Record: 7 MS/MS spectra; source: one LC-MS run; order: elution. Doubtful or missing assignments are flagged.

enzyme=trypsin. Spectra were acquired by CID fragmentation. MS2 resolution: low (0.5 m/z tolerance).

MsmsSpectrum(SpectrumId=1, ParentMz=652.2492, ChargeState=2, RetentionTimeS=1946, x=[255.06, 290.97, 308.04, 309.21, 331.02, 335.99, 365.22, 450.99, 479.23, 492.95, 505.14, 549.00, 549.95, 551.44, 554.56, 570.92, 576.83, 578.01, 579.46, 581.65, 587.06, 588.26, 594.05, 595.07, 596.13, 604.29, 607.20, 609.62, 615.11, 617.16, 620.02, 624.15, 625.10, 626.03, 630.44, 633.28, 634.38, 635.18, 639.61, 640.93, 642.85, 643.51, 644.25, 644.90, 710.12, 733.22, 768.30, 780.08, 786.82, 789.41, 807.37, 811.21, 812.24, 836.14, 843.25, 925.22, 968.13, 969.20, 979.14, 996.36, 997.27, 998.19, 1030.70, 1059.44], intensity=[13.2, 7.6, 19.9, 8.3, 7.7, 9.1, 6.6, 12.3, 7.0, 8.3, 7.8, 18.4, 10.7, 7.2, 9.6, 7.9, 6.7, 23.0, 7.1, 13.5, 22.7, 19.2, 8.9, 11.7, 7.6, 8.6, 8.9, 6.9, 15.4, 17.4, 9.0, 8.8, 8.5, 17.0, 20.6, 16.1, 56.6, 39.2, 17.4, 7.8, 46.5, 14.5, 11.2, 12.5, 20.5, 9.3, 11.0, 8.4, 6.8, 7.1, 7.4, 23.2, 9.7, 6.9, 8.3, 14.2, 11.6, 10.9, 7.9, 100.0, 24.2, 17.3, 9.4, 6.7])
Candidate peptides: {"FC(cam)AN(deam)TC(cam)VDC(cam)R": "about even", "FC(cam)ANTC(cam)VDC(cam)R(cit)": "less likely"}
Too few site-determining ions to place the modification firmly.
Neutral mass: 1302.484 Da
Peak labels for the first candidate: 549.00 (y4), 925.22 (y7 +N(deam)TC(cam)), 996.36 (y8 +A), 308.04 (b2 +FC(cam)), 595.07 (b5 +AN(deam)T), 979.14 (y8-17), 290.97 (b2-17), 836.14 (b7-18), 642.85 (precursor-18^2), 997.27 (y8 M+1)

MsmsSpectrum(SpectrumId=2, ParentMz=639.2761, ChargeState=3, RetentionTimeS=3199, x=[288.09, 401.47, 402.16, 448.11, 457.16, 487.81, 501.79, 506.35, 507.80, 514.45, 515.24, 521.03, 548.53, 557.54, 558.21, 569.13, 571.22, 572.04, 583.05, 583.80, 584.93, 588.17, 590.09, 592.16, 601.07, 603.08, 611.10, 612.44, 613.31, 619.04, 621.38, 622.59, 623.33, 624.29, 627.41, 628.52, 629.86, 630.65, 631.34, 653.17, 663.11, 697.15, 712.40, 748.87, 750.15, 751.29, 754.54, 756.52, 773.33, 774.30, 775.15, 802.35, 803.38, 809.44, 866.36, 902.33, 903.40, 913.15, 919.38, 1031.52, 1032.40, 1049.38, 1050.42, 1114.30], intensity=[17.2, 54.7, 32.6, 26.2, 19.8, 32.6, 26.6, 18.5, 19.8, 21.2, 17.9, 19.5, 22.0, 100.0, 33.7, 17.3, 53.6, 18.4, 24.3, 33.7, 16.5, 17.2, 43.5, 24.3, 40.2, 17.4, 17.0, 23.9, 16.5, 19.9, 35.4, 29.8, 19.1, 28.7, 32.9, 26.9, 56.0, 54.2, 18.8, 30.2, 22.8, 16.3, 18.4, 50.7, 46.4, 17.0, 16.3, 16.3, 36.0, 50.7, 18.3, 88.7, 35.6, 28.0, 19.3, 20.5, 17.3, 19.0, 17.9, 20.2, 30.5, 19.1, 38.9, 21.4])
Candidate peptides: no peptide assigned
Neutral mass: 1914.806 Da

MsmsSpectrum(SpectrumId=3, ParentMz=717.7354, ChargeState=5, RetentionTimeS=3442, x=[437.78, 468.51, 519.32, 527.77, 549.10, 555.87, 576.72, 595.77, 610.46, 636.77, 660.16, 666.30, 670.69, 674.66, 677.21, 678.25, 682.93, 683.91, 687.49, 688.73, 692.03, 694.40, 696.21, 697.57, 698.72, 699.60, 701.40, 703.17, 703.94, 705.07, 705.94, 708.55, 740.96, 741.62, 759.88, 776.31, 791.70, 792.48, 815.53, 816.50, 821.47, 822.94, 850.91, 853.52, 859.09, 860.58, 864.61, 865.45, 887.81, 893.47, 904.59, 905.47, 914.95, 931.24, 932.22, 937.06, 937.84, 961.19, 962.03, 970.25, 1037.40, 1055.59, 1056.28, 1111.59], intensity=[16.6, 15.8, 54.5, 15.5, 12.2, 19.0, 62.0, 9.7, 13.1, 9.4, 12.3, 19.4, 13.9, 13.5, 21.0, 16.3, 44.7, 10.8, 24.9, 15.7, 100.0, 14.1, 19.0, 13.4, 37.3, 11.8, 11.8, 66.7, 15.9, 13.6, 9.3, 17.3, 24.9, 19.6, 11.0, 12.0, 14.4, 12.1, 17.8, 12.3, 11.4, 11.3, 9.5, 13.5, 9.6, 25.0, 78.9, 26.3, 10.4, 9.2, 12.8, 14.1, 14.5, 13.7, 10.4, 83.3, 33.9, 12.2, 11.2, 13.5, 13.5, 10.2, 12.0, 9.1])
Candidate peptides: {"RESEKEN(deam)YLSEHC(cam)PPLHIPGSMSEVQELC(cam)K": "more likely than not", "R(cit)ESEKENYLSEHC(cam)PPLHIPGSMSEVQELC(cam)K": "less likely"}
Too few site-determining ions to place the modification firmly.
Neutral mass: 3583.641 Da
Peak labels for the first candidate: 549.10 (y4), 677.21 (y5 +Q), 776.31 (y6 +V), 905.47 (y7 +E), 682.93 (y12^2), 864.61 (y15^2 +LHI), 576.72 (y15^3), 437.78 (b7^2), 1037.40 (b8 +Y), 519.32 (b8^2), 937.06 (b24^3 or y24-18^3)

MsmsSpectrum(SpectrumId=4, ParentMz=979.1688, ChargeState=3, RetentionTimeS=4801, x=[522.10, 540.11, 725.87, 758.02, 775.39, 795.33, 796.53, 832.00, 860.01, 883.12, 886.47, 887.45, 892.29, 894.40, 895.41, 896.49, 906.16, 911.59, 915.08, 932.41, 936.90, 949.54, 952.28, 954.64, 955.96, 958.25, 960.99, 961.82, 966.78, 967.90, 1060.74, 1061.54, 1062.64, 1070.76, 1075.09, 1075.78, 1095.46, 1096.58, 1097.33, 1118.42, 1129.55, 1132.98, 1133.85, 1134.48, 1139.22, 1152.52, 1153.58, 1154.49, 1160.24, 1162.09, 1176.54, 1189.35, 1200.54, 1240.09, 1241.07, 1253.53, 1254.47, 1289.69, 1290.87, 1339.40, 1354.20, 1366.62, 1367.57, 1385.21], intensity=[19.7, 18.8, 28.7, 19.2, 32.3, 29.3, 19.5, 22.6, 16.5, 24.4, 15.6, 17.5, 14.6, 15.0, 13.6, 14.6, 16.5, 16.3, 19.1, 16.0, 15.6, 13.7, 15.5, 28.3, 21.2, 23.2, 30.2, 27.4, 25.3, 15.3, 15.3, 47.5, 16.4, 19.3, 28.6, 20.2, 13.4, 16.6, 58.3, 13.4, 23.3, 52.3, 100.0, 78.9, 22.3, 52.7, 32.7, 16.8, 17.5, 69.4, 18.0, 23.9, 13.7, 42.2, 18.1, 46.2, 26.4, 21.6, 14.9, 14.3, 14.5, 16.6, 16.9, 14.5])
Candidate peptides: {"EPPSFVQ(deam)KPDPMDVLTGSNVTFTSIVK selected as M+1": "less likely", "EPPSFVQKPDPMDVLTGSN(deam)VTFTSIVK selected as M+1": "less likely"}
Neutral mass: 2934.485 Da (M+1 peak)
Peak labels for the first candidate: 795.33 (y7), 894.40 (y8 +V), 1095.46 (y10 +SN), 1152.52 (y11 +G), 1253.53 (y12 +T), 1366.62 (y13 +L), 1075.09 (y20^2), 1189.35 (y22^2 +VQ(deam)), 1070.76 (b20^2), 540.11 (b5-18), 1061.54 (b20-18^2), 1153.58 (y11 M+1), 1254.47 (y12 M+1), 1367.57 (y13 M+1)

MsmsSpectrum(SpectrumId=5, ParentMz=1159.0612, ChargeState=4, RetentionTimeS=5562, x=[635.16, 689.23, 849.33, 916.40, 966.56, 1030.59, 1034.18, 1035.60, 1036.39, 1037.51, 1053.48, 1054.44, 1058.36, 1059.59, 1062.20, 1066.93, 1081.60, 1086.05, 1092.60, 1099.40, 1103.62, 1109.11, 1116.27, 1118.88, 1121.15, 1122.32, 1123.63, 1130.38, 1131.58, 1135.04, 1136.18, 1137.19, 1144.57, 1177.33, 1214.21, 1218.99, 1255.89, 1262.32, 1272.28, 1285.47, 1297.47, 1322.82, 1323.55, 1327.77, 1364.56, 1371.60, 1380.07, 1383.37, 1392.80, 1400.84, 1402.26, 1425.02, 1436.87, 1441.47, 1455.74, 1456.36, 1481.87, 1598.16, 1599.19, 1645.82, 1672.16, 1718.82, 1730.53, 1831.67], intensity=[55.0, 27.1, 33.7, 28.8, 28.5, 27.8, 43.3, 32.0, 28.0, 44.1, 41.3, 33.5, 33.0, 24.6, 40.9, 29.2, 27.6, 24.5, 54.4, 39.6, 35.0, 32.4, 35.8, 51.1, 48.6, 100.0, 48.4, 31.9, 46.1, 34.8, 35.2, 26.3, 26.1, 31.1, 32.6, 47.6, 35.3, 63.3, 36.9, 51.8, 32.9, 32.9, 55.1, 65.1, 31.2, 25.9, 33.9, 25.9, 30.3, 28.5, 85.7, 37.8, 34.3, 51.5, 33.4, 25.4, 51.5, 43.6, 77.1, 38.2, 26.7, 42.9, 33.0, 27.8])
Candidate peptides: {"IYKNPVYEDFNFTEAPMFTQPLVNTYAIAGYNATLNC(cam)SVR selected as M+1": "about even", "IYKNPVYEDFNFTEAPMFTQPLVNTYAIAGYN(deam)ATLNC(cam)SVR": "less likely", "IYKNPVYEDFNFTEAPMFTQPLVN(deam)TYAIAGYNATLNC(cam)SVR": "less likely"}
Neutral mass: 4632.216 Da (M+1 peak)
Peak labels for the first candidate: 635.16 (y5), 849.33 (y7 +TL), 1034.18 (y9 +NA), 1099.40 (y20^2), 1400.84 (y25^2), 1436.87 (y26^2 +A), 1122.32 (b9), 1383.37 (b11 +FN), 1831.67 (b15), 916.40 (b15^2), 1030.59 (b17^2 +PM), 1218.99 (b20^2 +FTQ), 1323.55 (b22^2 +PL), 1598.16 (b27^2), 1718.82 (b30^2 +IAG)

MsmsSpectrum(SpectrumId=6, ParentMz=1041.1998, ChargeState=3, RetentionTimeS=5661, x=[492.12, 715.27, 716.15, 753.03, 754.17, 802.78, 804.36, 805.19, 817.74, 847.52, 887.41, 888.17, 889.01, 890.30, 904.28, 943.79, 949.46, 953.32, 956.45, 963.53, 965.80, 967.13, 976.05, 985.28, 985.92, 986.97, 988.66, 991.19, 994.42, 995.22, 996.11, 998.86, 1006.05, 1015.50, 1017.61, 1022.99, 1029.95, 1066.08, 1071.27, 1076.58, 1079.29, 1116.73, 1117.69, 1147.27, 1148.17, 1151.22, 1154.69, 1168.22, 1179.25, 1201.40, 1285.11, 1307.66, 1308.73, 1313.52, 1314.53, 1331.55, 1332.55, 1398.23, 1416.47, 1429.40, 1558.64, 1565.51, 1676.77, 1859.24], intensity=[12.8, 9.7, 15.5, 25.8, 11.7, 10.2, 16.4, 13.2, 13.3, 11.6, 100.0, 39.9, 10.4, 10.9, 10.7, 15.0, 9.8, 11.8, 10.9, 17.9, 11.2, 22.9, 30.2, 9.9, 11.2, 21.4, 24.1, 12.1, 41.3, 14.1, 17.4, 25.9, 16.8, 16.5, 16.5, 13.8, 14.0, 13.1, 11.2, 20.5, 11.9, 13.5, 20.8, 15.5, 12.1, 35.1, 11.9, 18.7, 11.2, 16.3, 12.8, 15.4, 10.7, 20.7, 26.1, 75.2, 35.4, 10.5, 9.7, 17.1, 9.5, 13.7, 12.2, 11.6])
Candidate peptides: unidentified
Neutral mass: 3120.578 Da

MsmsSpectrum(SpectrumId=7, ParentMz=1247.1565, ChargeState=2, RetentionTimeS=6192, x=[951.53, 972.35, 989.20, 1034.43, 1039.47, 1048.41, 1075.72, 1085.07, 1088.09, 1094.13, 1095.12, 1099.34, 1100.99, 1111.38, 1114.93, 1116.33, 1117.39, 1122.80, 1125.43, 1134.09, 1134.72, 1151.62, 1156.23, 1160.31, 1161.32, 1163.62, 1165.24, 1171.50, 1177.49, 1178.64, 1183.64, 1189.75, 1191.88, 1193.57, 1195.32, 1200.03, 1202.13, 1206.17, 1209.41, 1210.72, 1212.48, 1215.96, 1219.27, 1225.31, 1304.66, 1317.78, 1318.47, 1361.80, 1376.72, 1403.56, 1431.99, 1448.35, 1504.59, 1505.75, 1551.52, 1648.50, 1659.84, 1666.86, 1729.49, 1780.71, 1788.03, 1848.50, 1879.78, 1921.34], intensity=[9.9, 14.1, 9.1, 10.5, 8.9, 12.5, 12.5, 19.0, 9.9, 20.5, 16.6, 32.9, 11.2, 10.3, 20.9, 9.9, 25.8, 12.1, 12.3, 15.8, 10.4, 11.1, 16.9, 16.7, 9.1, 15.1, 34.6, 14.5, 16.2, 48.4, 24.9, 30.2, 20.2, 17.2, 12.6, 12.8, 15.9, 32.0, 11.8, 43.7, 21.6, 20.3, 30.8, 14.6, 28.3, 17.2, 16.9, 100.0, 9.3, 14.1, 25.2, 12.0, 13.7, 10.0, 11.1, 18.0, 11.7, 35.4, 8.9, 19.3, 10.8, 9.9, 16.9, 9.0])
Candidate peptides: no confident match
Neutral mass: 2492.298 Da